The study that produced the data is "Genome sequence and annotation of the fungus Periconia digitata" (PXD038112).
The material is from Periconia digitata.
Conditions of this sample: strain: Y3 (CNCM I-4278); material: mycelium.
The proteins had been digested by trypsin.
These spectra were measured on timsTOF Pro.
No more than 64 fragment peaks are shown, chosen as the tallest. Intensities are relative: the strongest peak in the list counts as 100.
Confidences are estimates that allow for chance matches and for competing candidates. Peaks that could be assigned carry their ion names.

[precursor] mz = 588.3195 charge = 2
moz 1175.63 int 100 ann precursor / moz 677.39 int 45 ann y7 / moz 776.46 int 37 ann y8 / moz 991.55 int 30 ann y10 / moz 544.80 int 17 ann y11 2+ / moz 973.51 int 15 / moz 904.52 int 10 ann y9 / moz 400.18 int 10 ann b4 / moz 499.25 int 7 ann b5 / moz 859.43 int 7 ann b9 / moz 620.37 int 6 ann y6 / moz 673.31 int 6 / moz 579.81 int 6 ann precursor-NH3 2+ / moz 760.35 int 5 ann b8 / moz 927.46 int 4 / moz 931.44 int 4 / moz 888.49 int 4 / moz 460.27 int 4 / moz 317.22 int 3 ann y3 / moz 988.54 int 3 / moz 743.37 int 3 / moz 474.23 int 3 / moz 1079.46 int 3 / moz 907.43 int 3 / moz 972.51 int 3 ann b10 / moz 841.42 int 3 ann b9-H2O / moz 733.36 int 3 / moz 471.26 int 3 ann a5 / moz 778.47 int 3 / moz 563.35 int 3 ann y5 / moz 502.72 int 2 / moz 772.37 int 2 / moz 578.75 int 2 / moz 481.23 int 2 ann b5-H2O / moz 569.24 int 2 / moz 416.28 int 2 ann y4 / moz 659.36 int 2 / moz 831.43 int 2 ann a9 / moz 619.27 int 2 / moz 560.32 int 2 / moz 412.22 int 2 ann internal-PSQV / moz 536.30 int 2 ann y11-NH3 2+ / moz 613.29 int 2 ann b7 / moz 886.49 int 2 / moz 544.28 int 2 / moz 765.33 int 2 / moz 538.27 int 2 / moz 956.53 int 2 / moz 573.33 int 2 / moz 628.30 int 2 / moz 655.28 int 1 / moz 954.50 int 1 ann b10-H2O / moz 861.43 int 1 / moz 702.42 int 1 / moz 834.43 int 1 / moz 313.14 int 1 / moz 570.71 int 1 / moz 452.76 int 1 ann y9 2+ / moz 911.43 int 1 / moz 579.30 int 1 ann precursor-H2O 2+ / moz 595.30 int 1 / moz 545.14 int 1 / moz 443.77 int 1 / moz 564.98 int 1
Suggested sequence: SPSQVGGFVLGK (prob. 99%)
Elemental formula: C53H86N14O16
Monoisotopic mass: 1174.6346 Da
Precursor error: -8.6 ppm
Matched intensity: 76%
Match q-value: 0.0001
Protein match: Iron-sulfur cluster biogenesis chaperone, mitochondrial (PDIGIT_LOCUS10318, A0A9W4UK86)
Position in protein: 157-168
Taxon: Periconia digitata
Measured neutral mass: 1174.624 Da